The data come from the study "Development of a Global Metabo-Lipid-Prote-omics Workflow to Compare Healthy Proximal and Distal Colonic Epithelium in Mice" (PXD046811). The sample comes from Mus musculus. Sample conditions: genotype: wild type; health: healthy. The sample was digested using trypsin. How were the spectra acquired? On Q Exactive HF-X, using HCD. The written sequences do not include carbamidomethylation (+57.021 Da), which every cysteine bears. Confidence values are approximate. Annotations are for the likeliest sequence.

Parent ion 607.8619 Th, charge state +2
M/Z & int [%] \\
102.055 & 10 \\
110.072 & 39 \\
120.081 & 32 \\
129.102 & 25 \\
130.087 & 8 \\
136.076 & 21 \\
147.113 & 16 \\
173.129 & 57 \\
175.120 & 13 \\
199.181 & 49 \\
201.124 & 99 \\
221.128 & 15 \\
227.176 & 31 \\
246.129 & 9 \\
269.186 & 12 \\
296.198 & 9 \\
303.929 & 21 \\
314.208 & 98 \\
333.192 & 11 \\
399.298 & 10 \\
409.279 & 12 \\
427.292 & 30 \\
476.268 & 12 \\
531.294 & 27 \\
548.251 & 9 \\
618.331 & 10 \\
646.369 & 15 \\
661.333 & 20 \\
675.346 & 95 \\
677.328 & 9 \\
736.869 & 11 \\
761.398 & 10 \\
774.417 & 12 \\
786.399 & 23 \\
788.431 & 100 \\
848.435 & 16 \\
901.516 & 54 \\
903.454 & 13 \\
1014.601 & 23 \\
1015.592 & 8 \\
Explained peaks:
- y_1-H2O, 129.102
- y_1-NH3, 130.087
- y_1, 147.113
- a_2, 173.129
- int LL-CO, 199.181
- b_2, 201.124
- int LL, 227.176
- b_3-H2O, 296.198
- b_3, 314.208
- y_2, 333.192
- a_4, 399.298
- b_4-H2O, 409.279
- b_4, 427.292
- y_4, 531.294
- y_5, 618.331
- y_6, 675.346
- y_7, 788.431
- y_8, 901.516
- y_9, 1014.601
Proposed sequence: SLLLIGSPTWK
How sure: 0.99
Formula: C58H95N13O15; Precursor error: +1.8 ppm; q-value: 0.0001; Protein match: Phosphatidylinositol-glycan-specific phospholipase D (Gpld1, O70362); Position in protein: 588-598; Protein's organism: Mus musculus; Precursor neutral mass: 1213.709 Da; Residues whose order the peaks leave open: S1-L2, P8-T9